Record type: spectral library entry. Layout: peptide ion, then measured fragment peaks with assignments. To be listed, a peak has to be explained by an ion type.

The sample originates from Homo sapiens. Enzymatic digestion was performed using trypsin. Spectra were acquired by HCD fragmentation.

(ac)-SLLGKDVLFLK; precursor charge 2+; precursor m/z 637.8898
120.081(19) [imm(F)]; 129.102(44) [y1-H2O]
130.086(15) [y1-NH3]; 147.113(39) [y1]
186.123(7) [int(GK)]; 225.124(75) [b2-H2O]
243.134(55) [b2]; 260.197(19) [y2]
407.267(16) [y3]; 516.823(28) [y9²⁺]
656.362(14) [b6]; 716.421(11) [y6-H2O]
734.442(17) [y6]; 755.440(16) [b7]
862.529(16) [y7]; 919.565(100) [y8]
1032.649(33) [y9]
P(correct): 0.99